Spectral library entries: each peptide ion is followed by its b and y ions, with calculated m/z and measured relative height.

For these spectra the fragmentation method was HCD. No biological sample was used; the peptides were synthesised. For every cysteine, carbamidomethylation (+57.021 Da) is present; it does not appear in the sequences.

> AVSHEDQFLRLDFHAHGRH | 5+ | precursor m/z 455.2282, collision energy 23
<peaks>
• [156.077, 43%] y1
• [171.113, 68%] b2
• [185.103, 2%] y3++
• [198.106, 5%] b4++
• [253.633, 26%] y4++
• [287.812, 8%] y7+++
• [289.151, 32%] y5++
• [320.140, 4%] b6++
• [357.681, 8%] y6++
• [369.199, 20%] y3
• [384.170, 3%] b7++
• [395.204, 3%] b4
• [415.883, 4%] y10+++
• [431.215, 100%] y7++
• [453.578, 29%] y11+++
• [488.728, 2%] y8++
• [502.601, 40%] y12+++
• [506.258, 31%] y4
• [524.246, 6%] b5
• [545.287, 53%] y13+++
• [565.946, 5%] b14+++
• [577.295, 14%] y5
• [583.629, 25%] y14+++
• [626.643, 76%] y15+++
• [672.330, 14%] y16+++
• [701.340, 7%] y17+++
• [706.352, 8%] b12++
• [706.352, 8%] b18+++
• [779.886, 3%] b13++
</peaks>

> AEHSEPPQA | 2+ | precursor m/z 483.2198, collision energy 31
<peaks>
• [201.087, 15%] b2
• [218.114, 6%] y2
• [315.166, 13%] y3
• [326.140, 77%] b6++
• [338.146, 25%] b3
• [374.667, 40%] b7++
• [383.180, 13%] y7++
• [412.219, 16%] y4
• [425.178, 13%] b4
• [438.696, 6%] b8++
• [554.221, 66%] b5
• [651.273, 100%] b6
• [748.326, 11%] b7
</peaks>

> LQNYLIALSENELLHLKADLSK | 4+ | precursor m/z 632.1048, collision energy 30
<peaks>
• [147.113, 3%] y1
• [234.145, 5%] y2
• [242.150, 10%] b2
• [347.229, 6%] y3
• [356.193, 5%] b3
• [456.269, 2%] y8++
• [462.256, 2%] y4
• [519.256, 15%] b4
• [532.958, 6%] y14+++
• [533.293, 8%] y5
• [569.353, 4%] y10++
• [570.653, 6%] y15+++
• [594.332, 2%] y16+++
• [632.340, 41%] b5
• [633.874, 3%] y11++
• [661.388, 5%] y6
• [690.896, 27%] y12++
• [745.424, 16%] b6
• [755.417, 30%] y13++
• [774.472, 5%] y7
• [798.933, 100%] y14++
• [816.461, 17%] b7
• [855.475, 45%] y15++
• [890.994, 49%] y16++
• [911.531, 9%] y8
• [947.536, 14%] y17++
• [1004.078, 5%] y18++
• [1024.615, 4%] y9
• [1085.609, 2%] y19++
</peaks>

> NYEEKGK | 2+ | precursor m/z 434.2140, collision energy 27
<peaks>
• [147.113, 20%] y1
• [204.134, 18%] y2
• [278.114, 20%] b2
• [332.229, 17%] y3
• [377.193, 57%] y6++
• [407.156, 15%] b3
• [461.272, 35%] y4
• [536.199, 3%] b4
• [590.314, 100%] y5
• [753.378, 48%] y6
</peaks>

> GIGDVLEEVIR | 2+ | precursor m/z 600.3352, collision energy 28
<peaks>
• [171.113, 39%] b2
• [175.119, 9%] y1
• [228.134, 10%] b3
• [288.203, 8%] y2
• [343.161, 22%] b4
• [379.724, 2%] y6++
• [387.271, 8%] y3
• [429.258, 3%] y7++
• [442.230, 23%] b5
• [486.772, 1%] y8++
• [515.282, 1%] y9++
• [516.314, 20%] y4
• [555.314, 4%] b6
• [571.824, 2%] y10++
• [645.357, 56%] y5
• [684.356, 2%] b7
• [758.441, 92%] y6
• [813.399, 1%] b8
• [857.509, 31%] y7
• [912.467, 2%] b9
• [972.536, 14%] y8
• [1025.551, 1%] b10
• [1029.557, 100%] y9
</peaks>

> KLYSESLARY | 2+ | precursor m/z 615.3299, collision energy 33
<peaks>
• [182.081, 4%] y1
• [242.186, 9%] b2
• [338.182, 2%] y2
• [405.250, 6%] b3
• [409.219, 3%] y3
• [492.282, 1%] b4
• [522.303, 3%] y4
• [524.793, 3%] b9++
• [609.336, 19%] y5
• [621.324, 1%] b5
• [738.378, 12%] y6
• [821.440, 1%] b7
• [825.410, 53%] y7
• [892.477, 1%] b8
• [988.473, 100%] y8
• [1101.557, 40%] y9
</peaks>

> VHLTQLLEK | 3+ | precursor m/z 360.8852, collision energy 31
<peaks>
• [147.113, 100%] y1
• [237.135, 67%] b2
• [276.155, 32%] y2
• [290.166, 5%] b5++
• [350.219, 34%] b3
• [389.239, 37%] y3
• [451.266, 13%] b4
• [502.324, 11%] y4
• [579.325, 6%] b5
</peaks>

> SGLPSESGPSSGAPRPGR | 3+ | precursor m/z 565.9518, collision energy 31
<peaks>
• [145.061, 2%] b2
• [175.119, 2%] y1
• [258.145, 7%] b3
• [327.196, 1%] y6++
• [329.193, 2%] y3
• [355.198, 1%] b4
• [442.738, 1%] y9++
• [491.265, 12%] y10++
• [519.776, 21%] y11++
• [563.292, 42%] y12++
• [582.347, 1%] y5
• [627.813, 32%] y13++
• [671.329, 58%] y14++
• [719.855, 100%] y15++
• [776.397, 1%] y16++
</peaks>

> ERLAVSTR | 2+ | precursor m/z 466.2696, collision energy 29
<peaks>
• [175.119, 40%] y1
• [286.151, 7%] b2
• [363.199, 18%] y3
• [401.748, 100%] y7++
• [462.267, 6%] y4
• [533.304, 17%] y5
• [569.341, 5%] b5
• [646.388, 32%] y6
• [656.373, 7%] b6
• [757.420, 6%] b7
</peaks>

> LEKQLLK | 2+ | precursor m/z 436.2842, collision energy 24
<peaks>
• [147.113, 43%] y1
• [243.134, 44%] b2
• [260.197, 15%] y2
• [306.689, 2%] b5++
• [315.221, 17%] y5++
• [363.231, 1%] b6++
• [371.229, 5%] b3
• [373.281, 7%] y3
• [379.742, 23%] y6++
• [499.287, 9%] b4
• [501.340, 20%] y4
• [612.372, 19%] b5
• [629.434, 100%] y5
• [725.456, 24%] b6
• [758.477, 47%] y6
</peaks>

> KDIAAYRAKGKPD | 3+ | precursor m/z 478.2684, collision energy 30
<peaks>
• [231.098, 77%] y2
• [244.129, 6%] b2
• [357.213, 3%] b3
• [359.193, 1%] y3
• [409.730, 1%] b7++
• [416.214, 3%] y4
• [428.250, 8%] b4
• [467.759, 3%] y8++
• [499.287, 1%] b5
• [503.277, 11%] y9++
• [509.296, 2%] b9++
• [537.806, 14%] b10++
• [538.796, 37%] y10++
• [595.338, 51%] y11++
• [601.854, 16%] b11++
• [615.346, 2%] y6
• [652.852, 100%] y12++
• [889.489, 4%] b8
• [934.510, 1%] y8
• [1005.548, 2%] y9
• [1074.605, 19%] b10
• [1076.585, 5%] y10
</peaks>

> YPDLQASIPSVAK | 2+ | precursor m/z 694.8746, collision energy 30
<peaks>
• [147.113, 15%] y1
• [218.150, 35%] y2
• [261.123, 13%] b2
• [317.218, 6%] y3
• [376.150, 39%] b3
• [404.250, 5%] y4
• [489.234, 19%] b4
• [501.303, 100%] y5
• [613.343, 81%] y12++
• [614.387, 12%] y6
• [617.293, 18%] b5
• [688.330, 10%] b6
• [701.419, 42%] y7
• [772.456, 75%] y8
• [775.362, 6%] b7
• [888.446, 16%] b8
• [900.515, 47%] y9
• [1013.599, 21%] y10
• [1072.531, 6%] b10
• [1128.626, 37%] y11
• [1171.599, 3%] b11
• [1225.679, 6%] y12
</peaks>

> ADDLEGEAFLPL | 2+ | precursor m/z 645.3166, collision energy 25
<peaks>
• [132.102, 3%] y1
• [229.155, 100%] y2
• [302.098, 4%] b3
• [342.239, 6%] y3
• [415.182, 2%] b4
• [544.225, 5%] b5
• [730.289, 6%] b7
• [801.326, 8%] b8
• [948.395, 17%] b9
• [1061.479, 14%] b10
</peaks>

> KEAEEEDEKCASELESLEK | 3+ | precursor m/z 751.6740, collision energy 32
<peaks>
• [147.113, 77%] y1
• [258.145, 83%] b2
• [276.155, 43%] y2
• [329.182, 19%] b3
• [389.239, 23%] y3
• [458.225, 17%] b4
• [476.271, 73%] y4
• [587.267, 32%] b5
• [605.314, 40%] y5
• [624.756, 39%] b10++
• [647.321, 29%] y11++
• [660.275, 20%] b11++
• [711.843, 55%] y12++
• [718.398, 46%] y6
• [768.312, 15%] b13++
• [824.854, 20%] b14++
• [831.337, 95%] b7
• [847.441, 27%] y7
• [889.375, 25%] b15++
• [898.399, 34%] y15++
• [932.891, 26%] b16++
• [934.473, 100%] y8
• [960.379, 70%] b8
• [962.920, 20%] y16++
• [989.433, 14%] b17++
• [998.439, 83%] y17++
• [1005.510, 95%] y9
• [1053.955, 26%] b18++
• [1062.960, 59%] y18++
• [1088.474, 33%] b9
• [1165.541, 97%] y10
• [1422.678, 12%] y12
</peaks>